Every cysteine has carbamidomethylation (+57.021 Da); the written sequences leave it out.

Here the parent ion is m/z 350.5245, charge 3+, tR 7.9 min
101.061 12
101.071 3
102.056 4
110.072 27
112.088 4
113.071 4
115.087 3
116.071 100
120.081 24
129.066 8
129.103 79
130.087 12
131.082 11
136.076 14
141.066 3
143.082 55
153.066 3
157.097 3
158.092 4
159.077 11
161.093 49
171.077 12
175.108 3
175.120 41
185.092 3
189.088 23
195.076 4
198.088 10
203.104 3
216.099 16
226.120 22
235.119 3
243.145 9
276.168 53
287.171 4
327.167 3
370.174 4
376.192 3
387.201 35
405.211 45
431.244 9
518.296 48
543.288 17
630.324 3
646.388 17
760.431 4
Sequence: STTNKLETR 99%
Modifications: none
Chemical formula: C42H76N14O17
Monoisotopic mass: 1048.5513 Da
Share of listed intensity explained: 48%
Backbone bonds with an ion: 7 of 8
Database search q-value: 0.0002
Protein: Plakophilin-1 (PKP1, Q13835)
Measured neutral mass: 1048.552 Da
Residues the ladder does not order: S1-T2
Ions assigned:
101.061 12 ?
101.071 3 ?
102.056 4 imm E
110.072 27 ?
112.088 4 imm R-NH3
113.071 4 ?
115.087 3 ?
116.071 100 ?
120.081 24 ?
129.066 8 ?
129.103 79 ?
130.087 12 ?
131.082 11 ?
136.076 14 ?
141.066 3 ?
143.082 55 ?
153.066 3 ?
157.097 3 ?
158.092 4 y1-NH3
159.077 11 ?
161.093 49 a2
171.077 12 b2-H2O
175.108 3 internal TT-CO
175.120 41 y1
185.092 3 internal TT-H2O
189.088 23 b2
195.076 4 ?
198.088 10 internal TN-H2O
203.104 3 internal TT
216.099 16 internal TN
226.120 22 ?
235.119 3 ?
243.145 9 internal NK
276.168 53 y2
287.171 4 ?
327.167 3 ?
370.174 4 ?
376.192 3 ?
387.201 35 y3-H2O
405.211 45 y3
431.244 9 y7(2+)
518.296 48 y4
543.288 17 ?
630.324 3 ?
646.388 17 y5
760.431 4 y6

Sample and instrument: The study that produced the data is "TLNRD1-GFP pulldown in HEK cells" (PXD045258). The biological source of the sample is Homo sapiens. Experimental condition: strain: HEK293T; material: cell lysate; genotype: transient expression of GFP; treatment: GFP bait (control); medium: DMEM with 10% fetal bovine serum; extract: GFP-Trap pulldown. Protein cleavage by trypsin. Acquisition details: instrument Orbitrap Fusion Lumos, fragmentation HCD.